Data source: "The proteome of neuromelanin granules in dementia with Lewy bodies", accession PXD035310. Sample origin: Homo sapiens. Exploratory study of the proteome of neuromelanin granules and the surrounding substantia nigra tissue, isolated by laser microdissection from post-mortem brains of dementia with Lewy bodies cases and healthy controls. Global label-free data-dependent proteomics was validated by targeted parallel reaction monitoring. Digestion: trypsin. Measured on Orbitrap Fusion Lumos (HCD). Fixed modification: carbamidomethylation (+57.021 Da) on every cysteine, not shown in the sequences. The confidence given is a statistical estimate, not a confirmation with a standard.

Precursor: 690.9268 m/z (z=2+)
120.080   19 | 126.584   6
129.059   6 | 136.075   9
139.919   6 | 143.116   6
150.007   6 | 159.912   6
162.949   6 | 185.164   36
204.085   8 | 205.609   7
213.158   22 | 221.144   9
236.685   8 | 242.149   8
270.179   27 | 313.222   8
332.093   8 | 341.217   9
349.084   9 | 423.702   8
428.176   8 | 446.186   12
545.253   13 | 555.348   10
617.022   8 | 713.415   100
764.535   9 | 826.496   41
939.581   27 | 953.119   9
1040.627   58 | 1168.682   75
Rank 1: VLGATLLPDLIQK
Certainty: 99%
Close rivals: -
Mods: none
Calculated monoisotopic mass: 1379.8388 Da
Precursor mass error: +0.2 ppm
Cleavages seen: 6 of 12
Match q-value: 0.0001
Source protein: Puromycin-sensitive aminopeptidase (NPEPPS, P55786)
Residues: 782-794
Order not shown by the fragments: V1-L2, P8-K13
Matched peaks: 713.415 (y6) | 826.496 (y7) | 939.581 (y8) | 1040.627 (y9) | 1168.682 (y11) | 213.158 (b2) | 270.179 (b3) | 341.217 (b4) | 555.348 (b6) | 185.164 (a2) | 313.222 (a4) | 242.149 (internal-IQ)